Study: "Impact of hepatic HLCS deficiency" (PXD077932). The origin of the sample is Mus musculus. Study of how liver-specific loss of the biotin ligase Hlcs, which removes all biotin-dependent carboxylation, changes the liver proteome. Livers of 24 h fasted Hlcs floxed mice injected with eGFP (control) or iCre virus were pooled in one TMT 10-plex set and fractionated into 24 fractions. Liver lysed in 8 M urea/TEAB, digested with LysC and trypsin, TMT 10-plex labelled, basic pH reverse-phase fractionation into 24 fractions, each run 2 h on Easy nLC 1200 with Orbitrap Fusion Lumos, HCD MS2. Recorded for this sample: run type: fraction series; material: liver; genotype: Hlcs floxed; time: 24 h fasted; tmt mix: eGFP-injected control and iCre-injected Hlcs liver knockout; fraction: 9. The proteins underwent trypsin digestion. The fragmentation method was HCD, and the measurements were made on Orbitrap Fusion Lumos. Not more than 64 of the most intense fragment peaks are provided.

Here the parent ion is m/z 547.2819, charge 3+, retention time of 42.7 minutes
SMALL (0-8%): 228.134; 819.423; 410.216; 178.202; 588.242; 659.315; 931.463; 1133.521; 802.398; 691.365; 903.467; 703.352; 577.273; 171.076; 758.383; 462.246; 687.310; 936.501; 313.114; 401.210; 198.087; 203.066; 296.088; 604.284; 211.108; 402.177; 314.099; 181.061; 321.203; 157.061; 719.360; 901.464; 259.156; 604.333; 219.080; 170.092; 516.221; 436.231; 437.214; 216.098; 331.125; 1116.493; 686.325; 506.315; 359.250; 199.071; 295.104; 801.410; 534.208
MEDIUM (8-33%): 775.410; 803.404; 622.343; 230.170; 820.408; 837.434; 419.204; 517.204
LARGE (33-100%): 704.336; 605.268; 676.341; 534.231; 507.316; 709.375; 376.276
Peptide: RFDDAVVQSDMK[+229.1629]
Probability: 0.99
Competing matches: -
PTMs: a TMT 6/10/11-plex tag on K12
Chemical formula: C67[13C]4H115N18[15N]O23S
Precursor error: +0.0 ppm
Explained intensity: 92%
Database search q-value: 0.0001
Residues the ladder does not order: R1-D3
Explained peaks:
- b6, 704.336
- b5, 605.268
- a6, 676.341
- b4, 534.231
- y2, 507.316
- y4, 709.375
- y1, 376.276
- a7, 775.410
- b7, 803.404
- y3, 622.343
- cleaved tag, 230.170
- y5-NH3, 820.408
- y5, 837.434
- b3, 419.204
- b4-NH3, 517.204
- int(VQ), 228.134
- y5-H2O, 819.423
- y5-H2O^2, 410.216
- b5-NH3, 588.242
- b8, 931.463
- b10, 1133.521
- y4-H2O, 691.365
- a8, 903.467
- a5, 577.273
- b6-NH3, 687.310
- y6, 936.501
- int(QSD-H2O), 313.114
- int(QS-H2O), 198.087
- int(SD), 203.066
- b3-NH3, 402.177
- y3-H2O, 604.333
- b4-H2O, 516.221
- int(QS), 216.098
- int(QSD), 331.125
- b10-NH3, 1116.493
- b6-H2O, 686.325
- y1-NH3, 359.250